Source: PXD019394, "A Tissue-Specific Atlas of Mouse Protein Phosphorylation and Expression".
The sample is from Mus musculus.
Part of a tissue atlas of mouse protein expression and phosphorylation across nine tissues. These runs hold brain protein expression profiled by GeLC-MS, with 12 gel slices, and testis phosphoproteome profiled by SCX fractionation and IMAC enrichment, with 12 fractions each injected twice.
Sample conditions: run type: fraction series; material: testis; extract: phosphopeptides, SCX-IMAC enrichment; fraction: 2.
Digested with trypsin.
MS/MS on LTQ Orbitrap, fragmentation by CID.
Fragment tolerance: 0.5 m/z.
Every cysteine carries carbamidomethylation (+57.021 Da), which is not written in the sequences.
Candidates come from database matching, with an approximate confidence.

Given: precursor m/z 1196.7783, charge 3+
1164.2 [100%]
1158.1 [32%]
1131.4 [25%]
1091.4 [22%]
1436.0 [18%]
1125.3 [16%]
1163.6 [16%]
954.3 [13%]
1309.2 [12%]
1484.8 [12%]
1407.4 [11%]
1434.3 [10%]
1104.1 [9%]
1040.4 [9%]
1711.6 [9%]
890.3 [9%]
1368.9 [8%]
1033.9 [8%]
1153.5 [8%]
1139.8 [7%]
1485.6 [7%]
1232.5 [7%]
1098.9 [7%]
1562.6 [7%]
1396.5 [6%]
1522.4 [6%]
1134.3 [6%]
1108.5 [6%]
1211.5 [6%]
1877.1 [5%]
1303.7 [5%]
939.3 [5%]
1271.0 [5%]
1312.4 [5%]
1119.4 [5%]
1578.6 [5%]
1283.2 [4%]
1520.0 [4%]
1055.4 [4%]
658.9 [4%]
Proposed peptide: SCSGEVTMLCSAGAGDKPEEDPVS(ph)SEES(ph)T(ph)GFK
Confidence: very low, 30%
Alternative assignments: SCSGEVTMLCSAGAGDKPEEDPVSS(ph)EES(ph)T(ph)GFK [very low, 30%]; SCSGEVTMLCSAGAGDKPEEDPVS(ph)S(ph)EES(ph)TGFK [very low, 25%]; SCSGEVTMLCSAGAGDKPEEDPVS(ph)S(ph)EEST(ph)GFK [very low, 10%]
The site of the modification is ambiguous.
Protein's organism: Mus musculus
Observed mass: 3587.313 Da
Matched peaks for the leading candidate: 1407.4 is y11, 1522.4 is y12 +D, 1153.5 is y20++, 1232.5 is y22++ +SA, 1368.9 is y24++ +LC, 1434.3 is y25++ +M, 1484.8 is y26++ +T, 1283.2 is b12, 1711.6 is b17, 1033.9 is b20++ +PEE, 1091.4 is b21++ +D, 1309.2 is y11-H3PO4, 890.3 is y15-H3PO4++, 954.3 is y16-H3PO4++, 1040.4 is y18-H3PO4++, 1436.0 is y26-H3PO4++, 1578.6 is y29-H3PO4++, 1396.5 is b27-H3PO4++, 1520.0 is b28-H2O++, 1125.3 is b10 or y19++, 1131.4 is b22-NH3++ or b22-H2O++, 1164.2 is precursor-H3PO4+++